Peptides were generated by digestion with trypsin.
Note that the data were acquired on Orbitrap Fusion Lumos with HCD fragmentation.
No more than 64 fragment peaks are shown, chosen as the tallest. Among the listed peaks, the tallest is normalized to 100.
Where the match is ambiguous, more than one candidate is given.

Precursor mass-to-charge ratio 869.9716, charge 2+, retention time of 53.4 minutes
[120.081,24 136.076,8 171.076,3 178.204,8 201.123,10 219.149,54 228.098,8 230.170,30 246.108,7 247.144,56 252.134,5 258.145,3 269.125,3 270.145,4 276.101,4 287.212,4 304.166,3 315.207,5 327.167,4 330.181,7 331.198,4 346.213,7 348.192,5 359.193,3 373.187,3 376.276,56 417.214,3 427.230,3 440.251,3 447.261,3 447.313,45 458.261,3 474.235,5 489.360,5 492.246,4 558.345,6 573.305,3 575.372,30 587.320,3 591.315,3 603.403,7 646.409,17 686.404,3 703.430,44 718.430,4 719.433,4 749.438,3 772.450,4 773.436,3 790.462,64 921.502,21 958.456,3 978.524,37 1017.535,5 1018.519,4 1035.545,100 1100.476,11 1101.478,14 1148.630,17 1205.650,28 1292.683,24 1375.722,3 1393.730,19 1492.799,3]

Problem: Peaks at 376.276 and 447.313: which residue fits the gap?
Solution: Spacing 71.037 -> alanine (A), residue mass 71.037.

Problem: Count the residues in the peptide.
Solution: 16 residues in total.

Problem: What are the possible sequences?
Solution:
1) VFVTSGLGGMSGAQAK(+229.16) | 99%

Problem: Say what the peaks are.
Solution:
* 120.08 = Imm-F
* 201.12 = int VT
* 219.15 = a2+
* 228.10 = int TSG-H2O
* 230.17 = tag ion
* 246.11 = int TSG
* 247.14 = b2+
* 258.15 = int SGL
* 276.10 = int GMS
* 330.18 = int FVT-H2O
* 346.21 = b3+
* 348.19 = int FVT
* 359.19 = int TSGL
* 376.28 = y1+
* 447.26 = b4+
* 447.31 = y2+
* 558.35 = y3-NH3+
* 573.31 = b6-H2O+
* 575.37 = y3+
* 591.32 = b6+
* 646.41 = y4+
* 686.40 = y5-NH3+
* 703.43 = y5+
* 772.45 = y6-H2O+
* 773.44 = y6-NH3+
* 790.46 = y6+
* 921.50 = y7+
* 978.52 = y8+
* 1017.54 = y9-H2O+
* 1035.55 = y9+
* 1148.63 = y10+
* 1205.65 = y11+
* 1292.68 = y12+
* 1375.72 = y13-H2O+
* 1393.73 = y13+
* 1492.80 = y14+

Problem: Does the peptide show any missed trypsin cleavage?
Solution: No, none.

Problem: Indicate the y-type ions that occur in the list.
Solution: y1, y2, y3, y4, y5, y6, y7, y8, y9, y10, y11, y12, y13 and y14.

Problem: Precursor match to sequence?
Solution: Expected m/z 869.9716; deviation 0.0 ppm.